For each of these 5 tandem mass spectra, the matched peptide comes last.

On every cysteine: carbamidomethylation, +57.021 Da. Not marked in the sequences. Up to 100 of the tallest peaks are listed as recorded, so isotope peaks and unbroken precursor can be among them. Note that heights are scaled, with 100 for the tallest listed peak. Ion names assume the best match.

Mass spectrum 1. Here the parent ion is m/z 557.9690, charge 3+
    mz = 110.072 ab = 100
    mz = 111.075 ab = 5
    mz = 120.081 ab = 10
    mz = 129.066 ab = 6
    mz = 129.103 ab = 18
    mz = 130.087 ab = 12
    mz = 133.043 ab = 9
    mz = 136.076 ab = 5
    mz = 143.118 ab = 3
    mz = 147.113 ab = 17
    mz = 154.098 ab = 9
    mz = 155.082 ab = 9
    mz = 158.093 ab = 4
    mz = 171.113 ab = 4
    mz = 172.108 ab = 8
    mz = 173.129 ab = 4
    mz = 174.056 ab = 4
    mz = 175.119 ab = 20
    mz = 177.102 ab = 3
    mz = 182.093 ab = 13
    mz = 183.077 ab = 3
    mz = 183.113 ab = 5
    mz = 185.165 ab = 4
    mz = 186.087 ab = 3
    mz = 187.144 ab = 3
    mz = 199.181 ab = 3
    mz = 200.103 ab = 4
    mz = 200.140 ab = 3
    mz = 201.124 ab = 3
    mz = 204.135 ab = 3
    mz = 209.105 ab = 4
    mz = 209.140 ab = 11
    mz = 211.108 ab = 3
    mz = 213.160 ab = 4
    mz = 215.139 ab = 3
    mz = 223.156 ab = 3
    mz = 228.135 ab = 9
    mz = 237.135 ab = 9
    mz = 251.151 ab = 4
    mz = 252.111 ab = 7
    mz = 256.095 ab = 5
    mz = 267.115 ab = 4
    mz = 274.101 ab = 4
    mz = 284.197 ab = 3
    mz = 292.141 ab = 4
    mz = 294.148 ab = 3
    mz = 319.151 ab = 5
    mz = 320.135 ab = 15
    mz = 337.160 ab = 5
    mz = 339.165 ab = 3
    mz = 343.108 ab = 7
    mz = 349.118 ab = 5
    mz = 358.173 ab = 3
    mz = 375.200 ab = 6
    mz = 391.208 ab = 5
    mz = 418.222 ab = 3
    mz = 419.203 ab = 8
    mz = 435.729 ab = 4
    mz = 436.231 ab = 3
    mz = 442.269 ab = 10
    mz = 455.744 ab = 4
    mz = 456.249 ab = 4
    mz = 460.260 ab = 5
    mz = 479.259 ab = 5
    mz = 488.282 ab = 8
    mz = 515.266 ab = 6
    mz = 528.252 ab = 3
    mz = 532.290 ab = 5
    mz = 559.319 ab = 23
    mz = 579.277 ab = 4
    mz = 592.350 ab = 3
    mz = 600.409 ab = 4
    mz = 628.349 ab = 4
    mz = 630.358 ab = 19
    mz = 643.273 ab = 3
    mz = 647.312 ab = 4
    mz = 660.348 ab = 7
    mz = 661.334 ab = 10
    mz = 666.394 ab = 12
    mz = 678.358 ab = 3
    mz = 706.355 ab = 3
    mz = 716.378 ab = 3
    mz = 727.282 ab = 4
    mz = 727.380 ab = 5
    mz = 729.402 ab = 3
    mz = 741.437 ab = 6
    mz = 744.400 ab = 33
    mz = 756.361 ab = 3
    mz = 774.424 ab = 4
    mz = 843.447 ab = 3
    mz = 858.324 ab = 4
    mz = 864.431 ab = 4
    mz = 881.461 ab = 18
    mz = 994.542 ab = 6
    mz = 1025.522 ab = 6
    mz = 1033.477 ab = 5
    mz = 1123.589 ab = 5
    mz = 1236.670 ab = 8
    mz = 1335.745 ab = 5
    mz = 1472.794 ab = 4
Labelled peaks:
ion	m/z
y1	175.119
y3	375.200
y4	488.282
y6	630.358
y7	744.400
y8	881.461
y9	994.542
y10	1123.589
y11	1236.670
y12	1335.745
y13	1472.794
b2	200.103
b3	337.160
b6	678.358
y1-NH3	158.093
y3-NH3	358.173
y7-NH3	727.380
y8-NH3	864.431
b2-H2O	182.093
b2-NH3	183.077
b3-H2O	319.151
b3-NH3	320.135
b4-H2O	418.222
b4-NH3	419.203
b5-NH3	532.290
b6-H2O	660.348
b6-NH3	661.334
b8-H2O^2	455.744
b9-NH3	1025.522
a2	172.108
int. VL-CO	185.165
int. NA	186.087
int. AH	209.105
int. HV-CO	209.140
int. VL	213.160
int. LH-CO	223.156
int. HV	237.135
int. LH	251.151
int. HN	252.111
int. LHNA	436.231
int. HVLE	479.259
Imm-H	110.072
Imm-H iso1	111.075
b8-H2O^2 iso1	456.249
Matches:
1. QAHVLELHNAALAER [99%]
Precursor mass error: -0.0 ppm; Residues the ladder does not order: Q1-A2, A13-E14

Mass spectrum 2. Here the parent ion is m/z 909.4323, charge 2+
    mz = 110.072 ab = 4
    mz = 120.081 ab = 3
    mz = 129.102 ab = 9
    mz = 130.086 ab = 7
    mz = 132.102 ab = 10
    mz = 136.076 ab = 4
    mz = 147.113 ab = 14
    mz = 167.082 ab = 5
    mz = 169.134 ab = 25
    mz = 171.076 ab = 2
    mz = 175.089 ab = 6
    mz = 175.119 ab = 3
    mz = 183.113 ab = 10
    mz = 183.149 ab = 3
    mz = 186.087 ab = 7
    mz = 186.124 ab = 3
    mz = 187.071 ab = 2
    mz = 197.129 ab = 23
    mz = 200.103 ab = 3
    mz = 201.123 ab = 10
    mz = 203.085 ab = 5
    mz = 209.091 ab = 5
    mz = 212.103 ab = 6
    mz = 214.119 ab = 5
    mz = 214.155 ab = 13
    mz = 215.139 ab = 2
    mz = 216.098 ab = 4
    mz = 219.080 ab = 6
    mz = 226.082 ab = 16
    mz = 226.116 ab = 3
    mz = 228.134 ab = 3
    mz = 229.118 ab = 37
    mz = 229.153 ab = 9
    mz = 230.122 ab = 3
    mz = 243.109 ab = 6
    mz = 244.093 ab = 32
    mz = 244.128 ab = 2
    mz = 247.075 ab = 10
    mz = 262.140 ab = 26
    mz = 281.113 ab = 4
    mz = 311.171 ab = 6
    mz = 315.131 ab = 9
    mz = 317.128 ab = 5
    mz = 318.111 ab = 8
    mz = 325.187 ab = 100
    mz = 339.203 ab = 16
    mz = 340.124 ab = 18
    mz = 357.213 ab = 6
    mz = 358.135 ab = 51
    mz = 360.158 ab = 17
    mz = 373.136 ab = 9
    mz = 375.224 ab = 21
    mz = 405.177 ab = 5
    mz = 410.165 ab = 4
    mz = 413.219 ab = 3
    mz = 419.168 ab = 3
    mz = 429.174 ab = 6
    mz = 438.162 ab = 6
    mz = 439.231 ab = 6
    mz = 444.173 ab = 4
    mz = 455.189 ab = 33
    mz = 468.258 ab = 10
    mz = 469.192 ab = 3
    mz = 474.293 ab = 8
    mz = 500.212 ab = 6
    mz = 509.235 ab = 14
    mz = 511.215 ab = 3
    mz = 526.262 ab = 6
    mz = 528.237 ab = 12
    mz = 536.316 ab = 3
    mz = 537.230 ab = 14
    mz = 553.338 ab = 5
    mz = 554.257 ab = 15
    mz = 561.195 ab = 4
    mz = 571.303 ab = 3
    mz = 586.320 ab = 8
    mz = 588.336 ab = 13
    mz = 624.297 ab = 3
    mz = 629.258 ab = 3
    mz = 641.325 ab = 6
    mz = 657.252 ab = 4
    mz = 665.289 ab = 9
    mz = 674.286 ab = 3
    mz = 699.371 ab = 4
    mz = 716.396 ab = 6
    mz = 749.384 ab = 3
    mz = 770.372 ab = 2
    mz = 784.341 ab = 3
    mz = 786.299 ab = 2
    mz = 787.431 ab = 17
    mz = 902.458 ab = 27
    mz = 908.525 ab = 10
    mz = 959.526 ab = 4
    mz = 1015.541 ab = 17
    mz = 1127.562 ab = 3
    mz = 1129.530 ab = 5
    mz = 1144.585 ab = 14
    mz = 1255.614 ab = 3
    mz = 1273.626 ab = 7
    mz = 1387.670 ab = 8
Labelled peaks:
ion	m/z
y1	147.113
y2	262.140
y3	375.224
y4	474.293
y5	588.336
y6	716.396
y7	787.431
y8	902.458
y9	1015.541
y10	1144.585
y11	1273.626
y12	1387.670
b2	229.118
b3	360.158
b6	674.286
y1-H2O	129.102
y1-NH3	130.086
y2-H2O	244.128
y3-H2O	357.213
y6-NH3	699.371
y10-NH3	1127.562
y11-H2O	1255.614
b6-NH3	657.252
b7-NH3	786.299
a2	201.123
int. ANE	315.131
int. MAN	317.128
int. DMA	318.111
int. NEE	373.136
int. DAQN	429.174
int. ANEE	444.173
b2 iso1	230.122
Matches:
1. IDMANEEIDAQNVIDK [99%]
Precursor mass error: -0.7 ppm; Residues the ladder does not order: I1-D2

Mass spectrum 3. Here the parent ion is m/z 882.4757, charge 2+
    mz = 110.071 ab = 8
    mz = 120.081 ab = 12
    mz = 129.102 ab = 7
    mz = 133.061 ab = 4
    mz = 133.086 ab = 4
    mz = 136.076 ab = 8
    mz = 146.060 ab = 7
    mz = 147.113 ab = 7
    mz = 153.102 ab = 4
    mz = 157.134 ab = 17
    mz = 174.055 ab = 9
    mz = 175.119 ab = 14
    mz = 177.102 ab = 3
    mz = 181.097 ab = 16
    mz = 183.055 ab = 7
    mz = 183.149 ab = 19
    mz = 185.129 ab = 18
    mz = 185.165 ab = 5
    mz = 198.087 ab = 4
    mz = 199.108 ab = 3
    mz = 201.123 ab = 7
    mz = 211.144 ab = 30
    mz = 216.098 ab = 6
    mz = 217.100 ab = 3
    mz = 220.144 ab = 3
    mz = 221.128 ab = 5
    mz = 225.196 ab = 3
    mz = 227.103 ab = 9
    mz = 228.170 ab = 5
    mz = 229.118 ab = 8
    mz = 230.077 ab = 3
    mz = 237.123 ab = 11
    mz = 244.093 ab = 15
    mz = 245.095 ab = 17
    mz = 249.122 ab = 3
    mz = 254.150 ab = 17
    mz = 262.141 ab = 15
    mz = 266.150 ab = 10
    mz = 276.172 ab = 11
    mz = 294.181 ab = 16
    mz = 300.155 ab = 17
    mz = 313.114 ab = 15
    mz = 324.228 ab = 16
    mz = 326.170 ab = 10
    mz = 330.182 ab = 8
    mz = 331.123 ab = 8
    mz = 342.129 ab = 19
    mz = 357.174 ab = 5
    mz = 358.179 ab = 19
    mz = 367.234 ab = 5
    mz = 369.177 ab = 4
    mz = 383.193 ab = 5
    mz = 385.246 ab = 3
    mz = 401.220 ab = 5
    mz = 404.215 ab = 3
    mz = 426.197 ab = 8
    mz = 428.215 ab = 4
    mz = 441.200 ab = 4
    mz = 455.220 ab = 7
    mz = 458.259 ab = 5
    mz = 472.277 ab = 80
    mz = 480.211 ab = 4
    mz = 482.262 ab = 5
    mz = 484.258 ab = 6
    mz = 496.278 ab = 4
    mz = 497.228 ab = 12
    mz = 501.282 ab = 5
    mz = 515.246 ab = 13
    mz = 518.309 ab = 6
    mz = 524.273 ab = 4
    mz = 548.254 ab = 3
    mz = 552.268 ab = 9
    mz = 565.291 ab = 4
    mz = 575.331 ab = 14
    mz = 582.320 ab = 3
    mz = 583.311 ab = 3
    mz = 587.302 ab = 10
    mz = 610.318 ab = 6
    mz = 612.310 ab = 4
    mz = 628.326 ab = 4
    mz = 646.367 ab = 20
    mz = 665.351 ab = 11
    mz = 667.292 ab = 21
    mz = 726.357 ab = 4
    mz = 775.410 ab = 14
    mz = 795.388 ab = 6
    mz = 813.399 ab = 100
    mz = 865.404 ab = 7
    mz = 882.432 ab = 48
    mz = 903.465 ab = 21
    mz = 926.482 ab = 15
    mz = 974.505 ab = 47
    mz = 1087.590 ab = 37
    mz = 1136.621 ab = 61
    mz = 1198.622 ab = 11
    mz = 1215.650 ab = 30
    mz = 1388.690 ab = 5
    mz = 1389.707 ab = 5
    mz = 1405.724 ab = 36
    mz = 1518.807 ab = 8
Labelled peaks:
ion	m/z
y1	147.113
y2	262.141
y4	472.277
y5	587.302
y7	813.399
y8	926.482
y10	1136.621
b2	185.129
b3	300.155
b4	428.215
b5	515.246
b6	628.326
y1-H2O	129.102
y7-H2O	795.388
b6-H2O	610.318
a2	157.134
int. DQS-H2O	313.114
int. LPI	324.228
int. DPL	326.170
int. DQS	331.123
int. PED	342.129
int. DPLD	441.200
int. PEDPL	552.268
int. PIIPED	665.351
int. PEDPLD	667.292
Matches:
1. ALDQSLPIIPEDPLDK [99%]
Precursor mass error: +0.9 ppm; Residues the ladder does not order: A1-L2, P7-I8, P10-E11, P13-L14

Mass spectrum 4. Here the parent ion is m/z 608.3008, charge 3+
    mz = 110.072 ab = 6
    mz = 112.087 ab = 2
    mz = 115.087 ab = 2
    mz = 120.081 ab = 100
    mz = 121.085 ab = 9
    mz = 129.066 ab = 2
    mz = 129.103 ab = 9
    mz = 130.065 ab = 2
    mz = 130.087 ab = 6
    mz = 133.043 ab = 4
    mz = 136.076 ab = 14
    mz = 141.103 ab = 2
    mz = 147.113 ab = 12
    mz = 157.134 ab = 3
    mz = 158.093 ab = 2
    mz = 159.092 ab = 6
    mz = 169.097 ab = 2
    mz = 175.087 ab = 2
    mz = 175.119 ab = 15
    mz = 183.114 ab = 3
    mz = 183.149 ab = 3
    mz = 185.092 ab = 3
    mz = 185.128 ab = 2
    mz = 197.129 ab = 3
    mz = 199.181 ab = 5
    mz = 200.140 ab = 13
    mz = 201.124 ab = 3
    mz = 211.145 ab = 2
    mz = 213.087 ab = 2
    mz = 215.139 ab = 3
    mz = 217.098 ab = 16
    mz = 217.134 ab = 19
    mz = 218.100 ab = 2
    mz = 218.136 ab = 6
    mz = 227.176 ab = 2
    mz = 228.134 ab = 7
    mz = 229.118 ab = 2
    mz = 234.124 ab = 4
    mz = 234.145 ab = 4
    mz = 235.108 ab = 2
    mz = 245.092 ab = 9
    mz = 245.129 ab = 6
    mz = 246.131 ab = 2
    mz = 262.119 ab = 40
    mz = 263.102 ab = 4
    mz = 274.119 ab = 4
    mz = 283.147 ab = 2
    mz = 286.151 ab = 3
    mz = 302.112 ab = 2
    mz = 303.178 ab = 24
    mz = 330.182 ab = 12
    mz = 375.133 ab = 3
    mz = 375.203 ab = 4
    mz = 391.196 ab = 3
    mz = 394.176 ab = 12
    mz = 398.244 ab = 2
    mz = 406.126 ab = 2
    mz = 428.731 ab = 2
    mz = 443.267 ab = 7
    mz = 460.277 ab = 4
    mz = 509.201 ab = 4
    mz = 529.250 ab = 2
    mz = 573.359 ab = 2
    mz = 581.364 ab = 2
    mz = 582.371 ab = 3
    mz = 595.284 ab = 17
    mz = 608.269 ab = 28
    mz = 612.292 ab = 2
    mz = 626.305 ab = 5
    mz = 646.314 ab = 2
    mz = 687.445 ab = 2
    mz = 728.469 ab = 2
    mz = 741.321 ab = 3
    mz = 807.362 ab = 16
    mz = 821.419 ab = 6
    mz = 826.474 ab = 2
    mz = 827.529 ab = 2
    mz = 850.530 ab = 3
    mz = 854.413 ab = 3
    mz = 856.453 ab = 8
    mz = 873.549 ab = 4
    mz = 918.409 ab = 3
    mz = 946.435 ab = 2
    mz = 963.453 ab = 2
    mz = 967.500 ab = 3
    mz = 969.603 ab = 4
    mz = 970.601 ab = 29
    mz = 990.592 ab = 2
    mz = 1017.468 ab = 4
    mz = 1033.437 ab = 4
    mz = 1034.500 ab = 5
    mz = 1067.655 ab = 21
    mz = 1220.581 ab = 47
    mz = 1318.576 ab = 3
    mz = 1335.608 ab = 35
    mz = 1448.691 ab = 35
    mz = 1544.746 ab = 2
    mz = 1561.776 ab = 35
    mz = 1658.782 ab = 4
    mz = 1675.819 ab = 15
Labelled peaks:
ion	m/z
y1	175.119
y2	303.178
y4	595.284
y6	807.362
y8	1034.500
y9	1220.581
y10	1335.608
y11	1448.691
y12	1561.776
y13	1675.819
b2	262.119
b3	375.203
y1-NH3	158.093
y2-NH3	286.151
y7-NH3	946.435
y8-NH3	1017.468
y10-NH3	1318.576
y12-NH3	1544.746
y13-NH3	1658.782
b2-NH3	245.092
a2	234.124
int. PD-CO	185.092
int. LL-CO	199.181
int. NL-CO	200.140
int. LD-CO	201.124
int. PD	213.087
int. LL	227.176
int. NL	228.134
int. LD	229.118
int. DW-CO	274.119
int. DW	302.112
int. DWAR	529.250
Imm-R-NH3	112.087
Imm-F	120.081
Imm-Y	136.076
Imm-W	159.092
Imm-F iso1	121.085
Matches:
1. FNLLDWARPDYEQR [99%]
Precursor mass error: +0.4 ppm; Residues the ladder does not order: A7-R8, P9-D10, Y11-E12

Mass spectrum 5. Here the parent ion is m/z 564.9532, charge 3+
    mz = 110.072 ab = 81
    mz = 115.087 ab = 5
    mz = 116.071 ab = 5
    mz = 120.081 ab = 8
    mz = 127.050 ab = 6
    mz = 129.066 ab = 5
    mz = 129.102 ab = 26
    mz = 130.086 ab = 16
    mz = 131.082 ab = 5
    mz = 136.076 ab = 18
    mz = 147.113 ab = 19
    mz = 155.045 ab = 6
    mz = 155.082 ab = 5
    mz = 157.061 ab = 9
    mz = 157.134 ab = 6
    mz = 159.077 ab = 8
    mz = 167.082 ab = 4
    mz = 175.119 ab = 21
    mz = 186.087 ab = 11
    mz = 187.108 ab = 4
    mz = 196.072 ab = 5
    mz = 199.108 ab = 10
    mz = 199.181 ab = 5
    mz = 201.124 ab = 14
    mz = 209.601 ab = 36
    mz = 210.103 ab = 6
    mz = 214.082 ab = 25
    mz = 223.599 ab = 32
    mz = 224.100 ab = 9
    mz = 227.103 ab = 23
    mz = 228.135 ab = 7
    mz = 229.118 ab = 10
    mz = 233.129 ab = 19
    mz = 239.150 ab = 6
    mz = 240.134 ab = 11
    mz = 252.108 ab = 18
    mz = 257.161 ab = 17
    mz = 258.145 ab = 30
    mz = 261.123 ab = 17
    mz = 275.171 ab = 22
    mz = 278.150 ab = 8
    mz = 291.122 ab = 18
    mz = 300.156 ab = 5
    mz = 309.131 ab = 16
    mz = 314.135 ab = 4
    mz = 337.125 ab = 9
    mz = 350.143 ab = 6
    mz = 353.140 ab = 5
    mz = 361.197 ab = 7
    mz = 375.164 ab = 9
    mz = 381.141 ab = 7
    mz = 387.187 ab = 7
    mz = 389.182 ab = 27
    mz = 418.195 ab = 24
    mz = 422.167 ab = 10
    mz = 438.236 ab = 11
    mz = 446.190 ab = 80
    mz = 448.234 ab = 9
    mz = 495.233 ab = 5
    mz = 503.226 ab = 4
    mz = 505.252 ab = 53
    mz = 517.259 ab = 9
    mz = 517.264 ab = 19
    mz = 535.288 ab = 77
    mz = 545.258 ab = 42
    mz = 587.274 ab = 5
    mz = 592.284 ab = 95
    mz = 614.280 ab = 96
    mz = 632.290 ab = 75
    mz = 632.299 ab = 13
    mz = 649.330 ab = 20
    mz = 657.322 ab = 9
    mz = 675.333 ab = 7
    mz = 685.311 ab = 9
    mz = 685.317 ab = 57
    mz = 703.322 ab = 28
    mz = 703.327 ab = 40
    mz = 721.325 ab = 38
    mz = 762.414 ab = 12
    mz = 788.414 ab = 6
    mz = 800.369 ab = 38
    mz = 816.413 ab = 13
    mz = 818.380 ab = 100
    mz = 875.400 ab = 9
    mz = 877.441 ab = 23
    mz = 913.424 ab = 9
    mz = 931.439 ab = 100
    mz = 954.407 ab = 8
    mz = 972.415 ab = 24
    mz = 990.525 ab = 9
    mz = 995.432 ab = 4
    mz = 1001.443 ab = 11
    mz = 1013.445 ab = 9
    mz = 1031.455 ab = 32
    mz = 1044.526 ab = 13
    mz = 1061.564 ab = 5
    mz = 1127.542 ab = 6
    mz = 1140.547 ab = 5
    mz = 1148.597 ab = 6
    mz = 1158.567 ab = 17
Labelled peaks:
ion	m/z
y1	147.113
y2	275.171
y3	438.236
y4	535.288
y5	649.330
y6	762.414
y7	877.441
y8	990.525
y9	1061.564
y10	1148.597
b2	252.108
b3	309.131
b4	446.190
b4^2	223.599
b5	545.258
b6	632.290
b7	703.327
b8	816.413
b9	931.439
b10	1044.526
b11	1158.567
y1-H2O	129.102
y1-NH3	130.086
y2-H2O	257.161
y2-NH3	258.145
y5-NH3	632.299
b3-H2O	291.122
b6-H2O	614.280
b7-H2O	685.317
b9-H2O	913.424
b11-H2O	1140.547
a4	418.195
a5	517.264
a7	675.333
a8	788.414
int. SA-CO	131.082
int. SA	159.077
int. VS	187.108
int. LD-CO	201.124
int. IN	228.135
int. LD	229.118
int. PY-CO	233.129
int. PY	261.123
int. ALD	300.156
int. NPY	375.164
int. SALD	387.187
int. PYQ	389.182
int. NPYQ	503.226
Imm-H	110.072
Imm-Y	136.076
b4^2 iso1	224.100
Matches:
1. HNGHVSALDINPYQK [99%]
Precursor mass error: -0.1 ppm; Residues the ladder does not order: H1-N2

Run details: Species in the dataset: Spodoptera frugiperda and Trichoplusia ni. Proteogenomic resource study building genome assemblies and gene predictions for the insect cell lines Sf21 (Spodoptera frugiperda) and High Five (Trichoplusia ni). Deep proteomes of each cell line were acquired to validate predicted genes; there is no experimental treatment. Enzymatic digestion was performed using trypsin. Where isotope peaks gave a fragment's charge, it was converted to its singly charged m/z.